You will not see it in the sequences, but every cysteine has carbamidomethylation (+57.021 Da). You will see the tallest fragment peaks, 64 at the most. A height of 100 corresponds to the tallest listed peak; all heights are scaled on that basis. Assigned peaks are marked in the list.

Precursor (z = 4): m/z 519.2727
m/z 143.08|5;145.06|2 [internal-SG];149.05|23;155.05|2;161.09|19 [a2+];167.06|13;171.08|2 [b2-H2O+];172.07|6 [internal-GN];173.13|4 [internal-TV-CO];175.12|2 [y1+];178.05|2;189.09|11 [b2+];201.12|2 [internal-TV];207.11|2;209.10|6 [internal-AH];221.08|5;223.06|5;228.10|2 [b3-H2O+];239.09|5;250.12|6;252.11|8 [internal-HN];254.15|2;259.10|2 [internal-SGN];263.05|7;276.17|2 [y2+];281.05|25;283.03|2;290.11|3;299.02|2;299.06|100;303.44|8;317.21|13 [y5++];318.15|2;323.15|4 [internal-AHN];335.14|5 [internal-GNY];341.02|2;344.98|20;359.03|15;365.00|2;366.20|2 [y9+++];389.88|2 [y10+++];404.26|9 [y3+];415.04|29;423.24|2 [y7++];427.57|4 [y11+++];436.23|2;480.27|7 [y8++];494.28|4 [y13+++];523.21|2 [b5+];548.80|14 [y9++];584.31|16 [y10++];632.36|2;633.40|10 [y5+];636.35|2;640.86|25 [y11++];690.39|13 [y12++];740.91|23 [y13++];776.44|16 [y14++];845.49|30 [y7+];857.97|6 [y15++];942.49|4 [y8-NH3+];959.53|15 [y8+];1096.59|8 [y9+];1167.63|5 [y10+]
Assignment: TSGNYATVIAHNPDTKKTR, 99%
Formula: C88H144N28O30
Theoretical neutral mass: 2073.0603 Da
Explained intensity: 51%
Bonds covered: 14 of 18
Order not shown by the fragments: T1-S2, G3-N4, P13-D14, T15-K16

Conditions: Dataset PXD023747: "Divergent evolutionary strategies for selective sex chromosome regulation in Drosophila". Sample source (organism): Drosophila virilis. Recorded for this sample: treatment: FLAG pull-down of MSL2vir-FLAG; extract: anti-FLAG affinity purification, on-bead tryptic digest. The digest was prepared with trypsin. MS instrument: Q Exactive HF | fragmentation: HCD.